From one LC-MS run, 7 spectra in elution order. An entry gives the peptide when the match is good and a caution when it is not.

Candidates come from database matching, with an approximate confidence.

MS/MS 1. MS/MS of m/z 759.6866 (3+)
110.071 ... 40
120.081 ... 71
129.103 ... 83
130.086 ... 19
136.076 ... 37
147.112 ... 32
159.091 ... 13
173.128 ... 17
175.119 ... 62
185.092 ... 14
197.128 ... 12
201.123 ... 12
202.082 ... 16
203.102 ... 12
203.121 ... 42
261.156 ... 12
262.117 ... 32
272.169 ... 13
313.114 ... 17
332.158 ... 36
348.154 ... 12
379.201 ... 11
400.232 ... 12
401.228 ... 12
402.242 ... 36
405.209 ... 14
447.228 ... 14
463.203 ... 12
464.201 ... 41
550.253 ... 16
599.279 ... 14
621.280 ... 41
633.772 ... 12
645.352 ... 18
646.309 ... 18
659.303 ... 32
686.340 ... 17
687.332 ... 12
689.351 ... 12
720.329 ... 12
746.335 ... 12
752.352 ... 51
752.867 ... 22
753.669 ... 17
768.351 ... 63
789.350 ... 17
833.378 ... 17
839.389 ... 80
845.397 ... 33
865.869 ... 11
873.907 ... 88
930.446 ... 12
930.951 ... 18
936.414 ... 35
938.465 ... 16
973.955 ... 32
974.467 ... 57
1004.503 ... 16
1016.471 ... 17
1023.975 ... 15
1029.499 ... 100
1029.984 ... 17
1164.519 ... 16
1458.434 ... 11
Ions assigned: y1-H2O+ (129.103), y1-NH3+ (130.086), y1+ (147.112), imm(W) (159.091), b2+ (202.082), y2+ (261.156), b3-NH3+ (313.114), y3+ (447.228), y5+ (659.303), y6+ (746.335), y14++ (752.352), p-NH3+++ (753.669), y7+ (833.378), y15++ (845.397), y16++ (873.907), y17++ (930.446), y17++ iso1 (930.951), y18++ (973.955), y9+ (1029.499)
Ranking:
#1 SNQSLGWGDSSKPVSSPDWNK isolated at M+1 (0.70)
#2 SNQ[Deamidated]SLGWGDSSKPVSSPDWNK (0.10)
#3 SN[Deamidated]QSLGWGDSSKPVSSPDWNK (0.05)
Precursor neutral mass: 2276.038 Da (M+1 peak)

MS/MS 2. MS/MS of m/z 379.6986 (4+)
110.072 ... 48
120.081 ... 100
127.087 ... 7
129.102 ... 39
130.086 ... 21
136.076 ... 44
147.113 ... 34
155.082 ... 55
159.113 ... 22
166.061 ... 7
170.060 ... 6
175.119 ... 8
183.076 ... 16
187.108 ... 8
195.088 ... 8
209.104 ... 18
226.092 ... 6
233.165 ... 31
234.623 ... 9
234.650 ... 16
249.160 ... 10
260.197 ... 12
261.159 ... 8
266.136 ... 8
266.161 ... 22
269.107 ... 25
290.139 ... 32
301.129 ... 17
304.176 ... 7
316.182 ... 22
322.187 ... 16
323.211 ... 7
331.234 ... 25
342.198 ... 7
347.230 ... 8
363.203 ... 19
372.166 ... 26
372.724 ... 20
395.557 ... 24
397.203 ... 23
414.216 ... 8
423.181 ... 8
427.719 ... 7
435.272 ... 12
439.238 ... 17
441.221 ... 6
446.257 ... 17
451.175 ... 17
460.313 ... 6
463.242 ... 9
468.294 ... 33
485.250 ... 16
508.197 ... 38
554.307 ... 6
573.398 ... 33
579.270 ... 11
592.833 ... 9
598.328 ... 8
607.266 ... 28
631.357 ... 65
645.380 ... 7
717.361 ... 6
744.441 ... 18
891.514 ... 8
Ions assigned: imm(H) (110.072), imm(F) (120.081), y1-H2O+ (129.102), y1-NH3+ (130.086), imm(Y) (136.076), y1+ (147.113), b2-H2O+ (183.076), internal HG (195.088), internal HA (209.104), b4-H2O++ (226.092), internal FL-CO (233.165), y4++ (234.650), y2+ (260.197), internal FL (261.159), internal MH (269.107), internal YH (301.129), y5++ (316.182), internal HAI (322.187), y3+ (331.234), internal YHA (372.166), y6++ (372.724), y10+++ (395.557), internal LYH (414.216), y11+++ (439.238), y7++ (446.257), b4-H2O+ (451.175), y4+ (468.294), internal LYHA (485.250), b5-H2O+ (508.197), y10++ (592.833), b6-H2O+ (607.266), y5+ (631.357), y6+ (744.441), y7+ (891.514)
Ranking:
#1 EAMHGVFLYHAIK (0.99)
Chemical formula: C71H106N18O17S
Intensity explained: 69%
Precursor neutral mass: 1514.765 Da

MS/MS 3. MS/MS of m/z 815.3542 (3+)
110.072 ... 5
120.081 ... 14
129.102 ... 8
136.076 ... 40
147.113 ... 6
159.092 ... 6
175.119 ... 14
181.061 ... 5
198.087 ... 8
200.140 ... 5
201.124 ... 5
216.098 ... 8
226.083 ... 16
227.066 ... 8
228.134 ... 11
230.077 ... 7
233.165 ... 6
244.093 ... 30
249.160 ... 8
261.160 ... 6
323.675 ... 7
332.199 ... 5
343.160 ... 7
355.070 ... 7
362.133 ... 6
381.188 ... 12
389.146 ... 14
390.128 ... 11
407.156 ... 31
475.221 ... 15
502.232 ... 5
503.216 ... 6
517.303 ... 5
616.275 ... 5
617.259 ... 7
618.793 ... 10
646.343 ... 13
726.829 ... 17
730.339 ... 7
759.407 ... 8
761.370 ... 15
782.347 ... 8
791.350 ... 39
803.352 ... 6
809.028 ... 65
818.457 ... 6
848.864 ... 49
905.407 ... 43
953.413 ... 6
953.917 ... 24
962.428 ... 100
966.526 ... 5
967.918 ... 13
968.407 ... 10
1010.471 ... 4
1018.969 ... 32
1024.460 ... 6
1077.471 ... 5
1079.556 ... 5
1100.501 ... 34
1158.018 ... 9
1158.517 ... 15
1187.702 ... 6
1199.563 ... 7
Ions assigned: imm(F) (120.081), imm(Y) (136.076), imm(W) (159.092), y1+ (175.119), internal IN-CO (200.140), a2+ (216.098), b2-H2O+ (226.083), b2-NH3+ (227.066), internal IN (228.134), b2+ (244.093), y4++ (323.675), internal NLD (343.160), y5++ (381.188), b3-H2O+ (389.146), b3-NH3+ (390.128), b3+ (407.156), b4-H2O+ (502.232), b4-NH3+ (503.216), y3+ (517.303), b5-H2O+ (616.275), b5-NH3+ (617.259), y10++ (618.793), y4+ (646.343), y12++ (726.829), b6-NH3+ (730.339), y5+ (761.370), y13-H2O++ (782.347), y13++ (791.350), p-H2O+++ (809.028), y14++ (848.864), y15++ (905.407), y16-H2O++ (953.413), y16-NH3++ (953.917), y16++ (962.428), y17++ (1018.969), y8-NH3+ (1077.471), y18++ (1100.501), y19++ (1158.018), y19++ iso1 (1158.517)
Ranking:
#1 QDYINLDESEAAAFDDEWRR isolated at M+1 (0.90)
Chemical formula: C105H151N29O39
Intensity explained: 81%
Precursor neutral mass: 2443.041 Da (M+1 peak)

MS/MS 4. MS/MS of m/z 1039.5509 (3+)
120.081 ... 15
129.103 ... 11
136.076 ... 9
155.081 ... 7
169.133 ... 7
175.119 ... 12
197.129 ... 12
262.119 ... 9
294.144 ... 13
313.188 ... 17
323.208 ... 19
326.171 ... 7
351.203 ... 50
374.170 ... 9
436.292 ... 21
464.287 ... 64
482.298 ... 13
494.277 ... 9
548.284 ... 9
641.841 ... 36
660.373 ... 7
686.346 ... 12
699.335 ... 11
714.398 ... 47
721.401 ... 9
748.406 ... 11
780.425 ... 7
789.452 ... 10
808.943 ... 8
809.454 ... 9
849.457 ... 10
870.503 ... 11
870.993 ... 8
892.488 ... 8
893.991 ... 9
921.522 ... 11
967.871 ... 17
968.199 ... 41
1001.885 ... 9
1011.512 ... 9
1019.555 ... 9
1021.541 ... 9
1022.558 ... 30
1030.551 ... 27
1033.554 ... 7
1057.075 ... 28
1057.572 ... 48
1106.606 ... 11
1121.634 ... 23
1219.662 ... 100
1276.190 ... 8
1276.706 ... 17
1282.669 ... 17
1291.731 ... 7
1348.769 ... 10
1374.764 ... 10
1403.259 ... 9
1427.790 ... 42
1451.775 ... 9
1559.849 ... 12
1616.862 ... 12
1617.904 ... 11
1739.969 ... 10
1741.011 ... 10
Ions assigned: imm(F) (120.081), imm(Y) (136.076), y1+ (175.119), internal PSK (313.188), internal KPP (323.208), internal PEV (326.171), internal PGPV (351.203), internal PFE (374.170), internal PGPVI (464.287), b6-H2O+ (548.284), internal PEVPFE (699.335), y13++ (714.398), y8+ (892.488), y9+ (1021.541), p-H2O+++ (1033.554), y19++ (1057.075), y19++ iso1 (1057.572), y20++ (1106.606), y22++ (1219.662), y23++ (1276.190), y13+ (1427.790), y16+ (1739.969)
Ranking:
#1 [Carbamyl]-ATPGPVIPEVPFEPSKPPVIEGLSPTVYR (0.90)
Chemical formula: C145H226N34O42
Intensity explained: 50%
Precursor neutral mass: 3115.631 Da

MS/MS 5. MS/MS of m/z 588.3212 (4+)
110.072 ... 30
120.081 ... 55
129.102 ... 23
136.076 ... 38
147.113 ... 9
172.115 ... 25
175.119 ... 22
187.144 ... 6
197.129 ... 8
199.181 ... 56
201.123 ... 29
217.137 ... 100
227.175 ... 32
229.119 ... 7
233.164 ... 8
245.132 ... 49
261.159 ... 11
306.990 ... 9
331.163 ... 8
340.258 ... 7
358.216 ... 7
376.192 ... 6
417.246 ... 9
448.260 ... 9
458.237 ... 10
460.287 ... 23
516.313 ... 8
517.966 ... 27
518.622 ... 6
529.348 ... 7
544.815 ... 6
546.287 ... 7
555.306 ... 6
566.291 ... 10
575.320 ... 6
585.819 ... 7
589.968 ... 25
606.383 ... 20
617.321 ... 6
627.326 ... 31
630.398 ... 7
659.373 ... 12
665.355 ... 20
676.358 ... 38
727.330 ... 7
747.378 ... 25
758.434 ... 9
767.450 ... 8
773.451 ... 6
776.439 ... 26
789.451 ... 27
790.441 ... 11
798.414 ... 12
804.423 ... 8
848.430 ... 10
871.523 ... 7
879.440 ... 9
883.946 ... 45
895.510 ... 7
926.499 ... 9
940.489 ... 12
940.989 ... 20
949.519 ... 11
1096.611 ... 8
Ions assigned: imm(H) (110.072), y1+ (175.119), a2+ (217.137), b2+ (245.132), internal LLI (340.258), b3+ (358.216), y4+ (460.287), y5+ (575.320), y10++ (585.819), y17+++ (627.326), y6+ (676.358), y13++ (747.378), y7+ (789.451), y15++ (848.430), y16++ (883.946), y8+ (926.499), y17++ (940.489), y17++ iso1 (940.989)
Ranking:
#1 MLLIIATTHADIMHLTDSVVR (0.99)
Chemical formula: C103H176N28O30S2
Intensity explained: 42%
Precursor neutral mass: 2349.256 Da

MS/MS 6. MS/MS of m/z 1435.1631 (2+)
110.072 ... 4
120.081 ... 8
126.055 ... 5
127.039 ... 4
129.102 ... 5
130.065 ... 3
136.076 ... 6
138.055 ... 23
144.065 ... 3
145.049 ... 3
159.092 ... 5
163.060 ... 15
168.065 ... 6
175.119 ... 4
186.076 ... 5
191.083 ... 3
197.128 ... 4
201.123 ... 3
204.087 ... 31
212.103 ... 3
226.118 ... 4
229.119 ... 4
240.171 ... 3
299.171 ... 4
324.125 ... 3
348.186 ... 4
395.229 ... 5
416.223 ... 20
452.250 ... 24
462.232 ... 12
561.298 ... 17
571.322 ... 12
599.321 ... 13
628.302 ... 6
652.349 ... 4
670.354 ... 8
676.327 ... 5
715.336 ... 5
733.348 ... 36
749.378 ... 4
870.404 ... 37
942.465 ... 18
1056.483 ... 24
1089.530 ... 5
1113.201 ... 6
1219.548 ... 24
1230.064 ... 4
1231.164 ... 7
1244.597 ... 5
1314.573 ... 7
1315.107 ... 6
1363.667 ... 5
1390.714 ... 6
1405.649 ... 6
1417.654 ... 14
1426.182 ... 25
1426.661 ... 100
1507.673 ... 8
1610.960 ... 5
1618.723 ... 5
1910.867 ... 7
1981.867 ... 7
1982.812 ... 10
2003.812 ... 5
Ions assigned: imm(H) (110.072), imm(F) (120.081), y1-H2O+ (129.102), imm(Y) (136.076), imm(W) (159.092), b3+ (299.171), y3+ (348.186), b4-NH3+ (395.229), b5-NH3+ (452.250), y4+ (462.232), y5+ (561.298), b6-NH3+ (599.321), b7-NH3+ (670.354), y6+ (676.327), y7-H2O+ (715.336), y7+ (733.348), y8+ (870.404), b10-NH3+ (942.465), y9+ (1056.483), b11-NH3+ (1089.530), y10+ (1219.548), b13+ (1363.667), y11+ (1405.649), p-H2O++ (1426.182), p-NH3++ (1426.661), y15+ (1910.867), y16+ (1981.867)
Ranking:
#1 QLGLGFASNAFQETWYWHGDVNSNK (0.99)
Chemical formula: C131H181N35O39
Intensity explained: 61%
Precursor neutral mass: 2868.312 Da

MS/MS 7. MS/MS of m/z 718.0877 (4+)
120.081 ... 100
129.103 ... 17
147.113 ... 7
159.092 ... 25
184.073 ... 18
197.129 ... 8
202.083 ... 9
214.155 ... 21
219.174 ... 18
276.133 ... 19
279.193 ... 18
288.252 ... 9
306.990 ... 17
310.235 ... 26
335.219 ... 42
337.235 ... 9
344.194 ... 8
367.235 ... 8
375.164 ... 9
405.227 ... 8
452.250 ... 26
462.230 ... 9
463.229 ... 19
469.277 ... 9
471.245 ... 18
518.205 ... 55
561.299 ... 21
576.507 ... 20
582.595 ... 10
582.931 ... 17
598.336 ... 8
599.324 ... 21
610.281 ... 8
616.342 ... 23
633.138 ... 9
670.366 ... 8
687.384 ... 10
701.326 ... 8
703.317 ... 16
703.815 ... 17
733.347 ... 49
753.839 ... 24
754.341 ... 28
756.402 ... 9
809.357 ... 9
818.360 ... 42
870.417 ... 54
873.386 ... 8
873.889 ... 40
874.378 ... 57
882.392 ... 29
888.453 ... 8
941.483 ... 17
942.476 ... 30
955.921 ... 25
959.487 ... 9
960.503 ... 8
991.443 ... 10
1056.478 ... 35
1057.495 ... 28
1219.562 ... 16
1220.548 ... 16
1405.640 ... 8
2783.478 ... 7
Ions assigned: imm(F) (120.081), y1-H2O+ (129.103), y1+ (147.113), imm(W) (159.092), internal SN-H2O (184.073), internal SN (202.083), a2+ (214.155), internal FQ (276.133), b5-NH3+ (452.250), y4+ (462.230), b5+ (469.277), y5+ (561.299), b6-H2O+ (598.336), b6-NH3+ (599.324), y10++ (610.281), b6+ (616.342), b7-NH3+ (670.366), b7+ (687.384), y11++ (703.317), y11++ iso1 (703.815), y7+ (733.347), y12++ (753.839), y12++ iso1 (754.341), b8-H2O+ (756.402), y13-H2O++ (809.357), y13++ (818.360), y8+ (870.417), y14-H2O++ (873.386), y14-NH3++ (873.889), y14++ (882.392), b9+ (888.453), b10-H2O+ (941.483), b10-NH3+ (942.476), y15++ (955.921), b10+ (959.487), y16++ (991.443), y9+ (1056.478), y10+ (1219.562), y21-H2O++ (1220.548), y11+ (1405.640)
Ranking:
#1 QLGLGFASNAFQETWYWHGDVNSNK (0.99)
Chemical formula: C131H181N35O39
Intensity explained: 66%
Precursor neutral mass: 2868.322 Da

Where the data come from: The sample was taken from Homo sapiens. Cleaved with trypsin. Spectra were acquired by HCD fragmentation.